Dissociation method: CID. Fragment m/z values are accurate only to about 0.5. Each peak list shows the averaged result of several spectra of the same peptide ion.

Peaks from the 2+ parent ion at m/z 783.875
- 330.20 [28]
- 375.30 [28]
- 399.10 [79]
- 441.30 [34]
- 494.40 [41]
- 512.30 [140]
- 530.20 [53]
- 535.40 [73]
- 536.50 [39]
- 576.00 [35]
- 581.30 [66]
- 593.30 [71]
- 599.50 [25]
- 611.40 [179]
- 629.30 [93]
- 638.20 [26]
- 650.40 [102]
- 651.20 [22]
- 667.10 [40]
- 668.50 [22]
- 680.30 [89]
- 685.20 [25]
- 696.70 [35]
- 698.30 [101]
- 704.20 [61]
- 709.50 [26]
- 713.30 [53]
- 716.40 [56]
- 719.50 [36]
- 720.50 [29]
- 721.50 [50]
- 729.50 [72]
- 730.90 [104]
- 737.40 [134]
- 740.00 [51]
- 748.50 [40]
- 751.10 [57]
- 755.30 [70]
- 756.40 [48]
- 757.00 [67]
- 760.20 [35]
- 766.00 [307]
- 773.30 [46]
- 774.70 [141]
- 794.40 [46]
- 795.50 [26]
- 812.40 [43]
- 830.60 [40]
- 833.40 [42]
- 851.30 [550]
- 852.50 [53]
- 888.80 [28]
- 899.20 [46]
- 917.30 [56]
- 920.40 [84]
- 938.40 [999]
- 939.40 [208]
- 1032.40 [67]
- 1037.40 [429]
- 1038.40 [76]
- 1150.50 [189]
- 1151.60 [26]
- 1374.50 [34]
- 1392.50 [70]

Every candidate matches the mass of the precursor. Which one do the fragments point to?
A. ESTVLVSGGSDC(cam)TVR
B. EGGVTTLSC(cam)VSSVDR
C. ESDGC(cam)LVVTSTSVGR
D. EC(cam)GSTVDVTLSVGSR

Option A, ESTVLVSGGSDC(cam)TVR.

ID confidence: confident, 99%
Assigned peaks:
375.30 y3
650.40 y5
737.40 y6
794.40 y7
851.30 y8
938.40 y9
1037.40 y10
1150.50 y11
530.20 b5
629.30 b6
716.40 b7
773.30 b8
917.30 b10
1032.40 b11
1392.50 b14
833.40 y8-H2O
920.40 y9-H2O
399.10 b4-H2O
512.30 b5-H2O
611.40 b6-H2O
698.30 b7-H2O
755.30 b8-H2O
812.40 b9-H2O
1374.50 b14-H2O
774.70 precursor-H2O++
795.50 y7 iso1
939.40 y9 iso1
1038.40 y10 iso1
1151.60 y11 iso1